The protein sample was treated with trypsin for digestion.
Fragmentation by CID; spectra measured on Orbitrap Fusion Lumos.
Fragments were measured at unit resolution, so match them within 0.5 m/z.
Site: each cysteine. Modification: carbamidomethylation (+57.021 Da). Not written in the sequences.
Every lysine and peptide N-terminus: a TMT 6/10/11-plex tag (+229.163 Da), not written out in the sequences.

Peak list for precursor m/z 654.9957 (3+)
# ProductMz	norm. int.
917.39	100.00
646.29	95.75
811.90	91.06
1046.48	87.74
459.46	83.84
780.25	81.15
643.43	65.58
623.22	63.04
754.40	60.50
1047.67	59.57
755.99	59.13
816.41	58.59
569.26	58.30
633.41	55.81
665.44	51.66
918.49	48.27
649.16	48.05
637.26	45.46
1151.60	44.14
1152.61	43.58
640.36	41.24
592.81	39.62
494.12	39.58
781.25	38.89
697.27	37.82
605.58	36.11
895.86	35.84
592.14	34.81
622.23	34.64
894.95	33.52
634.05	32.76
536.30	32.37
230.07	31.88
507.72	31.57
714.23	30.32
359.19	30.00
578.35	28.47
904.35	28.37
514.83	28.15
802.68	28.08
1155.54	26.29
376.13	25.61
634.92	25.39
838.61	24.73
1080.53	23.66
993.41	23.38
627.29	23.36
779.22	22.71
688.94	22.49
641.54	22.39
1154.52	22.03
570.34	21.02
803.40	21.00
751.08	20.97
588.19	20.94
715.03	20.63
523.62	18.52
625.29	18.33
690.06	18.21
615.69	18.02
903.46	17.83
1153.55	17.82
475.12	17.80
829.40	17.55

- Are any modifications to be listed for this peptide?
  No reportable modification.

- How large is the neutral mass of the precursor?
  Neutral mass: 1961.965 Da; formula: (m/z − 1.00728) × 3.

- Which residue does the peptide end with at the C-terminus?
  Arginine, symbol R.

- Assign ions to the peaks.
  536.30: y4
665.44: y5 +E
780.25: y6 +D
917.39: y7 +H
459.46: y7++
605.58: y9++ +YE
634.05: y10++ +G
802.68: y13++ +PIQ
359.19: b1 +E
569.26: b3 +PI
697.27: b4 +Q
592.14: b8++
714.23: b10++ +DE
838.61: b12++ +TF
894.95: b13++ +L
688.94: y11-H2O++
829.40: b12-H2O++
514.83: b7-H2O++ or y8-H2O++
523.62: y8++ or b7++
754.40: b5 or y12++
1046.48: y8 or b7
649.16: prec-H2O+++
570.34: b3 isotope
781.25: y6 isotope
918.49: y7 isotope

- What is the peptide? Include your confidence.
  EPIQGYEHDETFLR
P(correct): 99%

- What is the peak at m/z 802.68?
  Peak m/z 802.68 -> y13++: the last 13 residues (PIQGYEHDETFLR), charge 2+.